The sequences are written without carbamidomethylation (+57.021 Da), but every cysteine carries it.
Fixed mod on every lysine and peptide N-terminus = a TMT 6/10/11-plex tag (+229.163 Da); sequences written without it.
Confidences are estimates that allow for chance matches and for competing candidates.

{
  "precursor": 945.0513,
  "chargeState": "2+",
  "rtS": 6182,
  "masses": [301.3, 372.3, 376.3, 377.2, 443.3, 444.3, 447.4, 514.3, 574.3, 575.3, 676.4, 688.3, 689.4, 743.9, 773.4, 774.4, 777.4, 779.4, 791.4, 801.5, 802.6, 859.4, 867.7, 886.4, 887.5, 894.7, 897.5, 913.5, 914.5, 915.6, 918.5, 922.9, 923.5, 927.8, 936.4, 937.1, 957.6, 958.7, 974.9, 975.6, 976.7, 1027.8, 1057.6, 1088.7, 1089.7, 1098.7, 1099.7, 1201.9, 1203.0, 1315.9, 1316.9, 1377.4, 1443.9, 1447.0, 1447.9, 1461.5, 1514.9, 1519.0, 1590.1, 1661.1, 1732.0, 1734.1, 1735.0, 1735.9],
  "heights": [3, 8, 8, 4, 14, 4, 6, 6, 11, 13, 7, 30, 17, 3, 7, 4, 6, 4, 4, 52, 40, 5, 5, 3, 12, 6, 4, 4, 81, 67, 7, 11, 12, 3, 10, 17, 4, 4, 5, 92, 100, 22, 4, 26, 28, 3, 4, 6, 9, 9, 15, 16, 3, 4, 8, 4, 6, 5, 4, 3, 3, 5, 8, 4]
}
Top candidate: AAAMNIIPTTTGAAK, 0.99
PTMs: only the fixed ones
Molecular formula: C77[13C]8H147N19[15N]2O24S
Monoisotopic mass: 1888.0858 Da
Mass error: +1.2 ppm
Explained intensity: 47%
Bonds covered: 12 of 14
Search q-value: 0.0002
Protein: Glyceraldehyde-3-phosphate dehydrogenase (GAPDH3, A0SNX1)
Location: 215-229
Neutral mass: 1888.088 Da
Interpreted peaks:
- 975.6: y8+
- 914.5: b7+
- 801.5: b6+
- 688.3: b5+
- 1088.7: y9+
- 689.4: b5+ M+1
- 443.3: b3+
- 575.3: y4+
- 574.3: b4+
- 936.4: prec-H2O++
- 1315.9: y11+
- 372.3: b2+
- 376.3: y1+
- 773.4: a6+
- 676.4: y5+
- 447.4: y2+
- 777.4: y6+
- 1201.9: y10+
- 444.3: b3+ M+1
- 957.6: y8-H2O+
- 1447.0: y12+
- 897.5: b7-NH3+
- 301.3: b1+

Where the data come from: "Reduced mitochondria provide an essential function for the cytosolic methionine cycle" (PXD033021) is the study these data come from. Organism(s): Paratrimastix pyriformis. Conditions of this sample: material: cells; tmt channels: differential centrifugation subcellular fractions (LOPIT). Protease for the digest: trypsin. MS instrument: Orbitrap Fusion | fragmentation: CID. Fragment m/z values are accurate only to about 0.5.